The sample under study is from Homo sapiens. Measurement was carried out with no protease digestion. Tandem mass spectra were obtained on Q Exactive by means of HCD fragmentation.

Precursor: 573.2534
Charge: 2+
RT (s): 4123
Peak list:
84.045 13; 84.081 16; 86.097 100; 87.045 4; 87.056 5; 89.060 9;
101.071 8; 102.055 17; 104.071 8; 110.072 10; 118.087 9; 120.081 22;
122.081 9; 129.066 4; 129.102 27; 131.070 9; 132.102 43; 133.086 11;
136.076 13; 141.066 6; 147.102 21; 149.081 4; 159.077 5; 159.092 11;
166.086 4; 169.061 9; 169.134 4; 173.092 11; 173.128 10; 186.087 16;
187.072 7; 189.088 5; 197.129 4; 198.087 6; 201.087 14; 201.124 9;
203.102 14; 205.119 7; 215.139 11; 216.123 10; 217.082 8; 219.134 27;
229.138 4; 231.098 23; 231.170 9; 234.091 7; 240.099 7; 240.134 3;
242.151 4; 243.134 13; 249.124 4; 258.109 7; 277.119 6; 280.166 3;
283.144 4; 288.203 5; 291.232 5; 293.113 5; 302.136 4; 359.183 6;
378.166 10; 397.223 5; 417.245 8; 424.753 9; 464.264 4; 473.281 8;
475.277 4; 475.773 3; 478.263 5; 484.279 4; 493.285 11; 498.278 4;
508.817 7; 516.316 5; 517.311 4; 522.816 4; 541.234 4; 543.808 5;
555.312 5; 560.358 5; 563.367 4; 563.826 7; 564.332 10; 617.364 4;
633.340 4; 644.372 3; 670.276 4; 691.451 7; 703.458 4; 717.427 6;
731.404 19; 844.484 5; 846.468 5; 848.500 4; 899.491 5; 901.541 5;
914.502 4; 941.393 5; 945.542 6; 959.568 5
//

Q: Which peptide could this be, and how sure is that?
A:
1. TEFYEQESI, 0.99

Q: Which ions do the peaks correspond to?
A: 84.045 (Imm-E-H2O); 86.097 (Imm-L/I); 101.071 (Imm-Q); 102.055 (Imm-E); 120.081 (Imm-F); 132.102 (y1); 136.076 (Imm-Y); 201.124 (y2-H2O); 203.102 (a2); 219.134 (y2); 231.098 (b2); 378.166 (b3); 541.234 (b4); 670.276 (b5)